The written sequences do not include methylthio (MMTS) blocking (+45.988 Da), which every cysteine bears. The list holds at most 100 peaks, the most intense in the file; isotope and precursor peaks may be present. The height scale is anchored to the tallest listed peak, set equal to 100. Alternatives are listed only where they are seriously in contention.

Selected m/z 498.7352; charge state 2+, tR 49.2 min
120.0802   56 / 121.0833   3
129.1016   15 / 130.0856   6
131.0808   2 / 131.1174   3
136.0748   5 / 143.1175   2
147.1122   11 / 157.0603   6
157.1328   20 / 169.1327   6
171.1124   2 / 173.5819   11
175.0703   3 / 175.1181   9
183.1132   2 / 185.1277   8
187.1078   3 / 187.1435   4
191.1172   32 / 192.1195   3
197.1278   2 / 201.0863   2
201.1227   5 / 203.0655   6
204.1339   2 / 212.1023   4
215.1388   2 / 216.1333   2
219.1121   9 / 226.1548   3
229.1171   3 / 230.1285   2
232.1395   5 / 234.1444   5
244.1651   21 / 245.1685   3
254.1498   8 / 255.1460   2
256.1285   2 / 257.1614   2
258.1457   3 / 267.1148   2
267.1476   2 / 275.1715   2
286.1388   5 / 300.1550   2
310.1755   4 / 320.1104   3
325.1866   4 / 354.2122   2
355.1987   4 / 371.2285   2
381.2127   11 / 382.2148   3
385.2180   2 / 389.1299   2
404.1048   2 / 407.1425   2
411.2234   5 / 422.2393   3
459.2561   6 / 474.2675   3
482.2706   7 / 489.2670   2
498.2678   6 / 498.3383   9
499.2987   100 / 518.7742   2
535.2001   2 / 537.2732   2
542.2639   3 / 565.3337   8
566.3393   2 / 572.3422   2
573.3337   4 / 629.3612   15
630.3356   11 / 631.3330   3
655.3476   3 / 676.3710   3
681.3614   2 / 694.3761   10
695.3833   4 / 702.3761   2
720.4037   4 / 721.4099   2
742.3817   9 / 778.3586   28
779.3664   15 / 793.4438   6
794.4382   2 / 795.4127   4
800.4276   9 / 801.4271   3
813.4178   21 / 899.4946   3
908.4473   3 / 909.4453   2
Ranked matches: {"AFCGLSQPK": "99%"}
Formula: C43H69N11O12S2
Mass error: -1.0 ppm
Cleavages seen: 6 of 8
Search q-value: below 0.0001
Species: Mus musculus
Neutral mass: 995.456 Da
Order taken from the database: A1-F2, S6-Q7
Identified fragments: y1 = 147.1122 | y2 = 244.1651 | y4 = 459.2561 | y4 2+ = 230.1285 | y5 = 572.3422 | y6 = 629.3612 | y7 = 778.3586 | b2 = 219.1121 | y1-H2O = 129.1016 | y1-NH3 = 130.0856 | y2-H2O = 226.1548 | y3-H2O = 354.2122 | y3-NH3 = 355.1987 | a2 = 191.1172 | int(GLS) = 258.1457 | int(CGL) = 320.1104 | int(CGLS) = 407.1425 | immonium F = 120.0802 | immonium F isotope = 121.0833 | a2 isotope = 192.1195 | y2 isotope = 245.1685 | y7 isotope = 779.3664
Likely interfering peptide: SDVEAIFSK/2 at m/z 498.26, with b2 = 203.0655 | y2 = 234.1444 | y3 = 381.2127 | y5 = 565.3337 | y6 = 694.3761 | y7 = 793.4438

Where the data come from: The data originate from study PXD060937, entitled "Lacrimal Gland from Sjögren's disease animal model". The sample derives from Mus musculus. The proteins had been digested by trypsin. Peptides were fragmented with HCD and the spectra were recorded on Orbitrap Fusion ETD.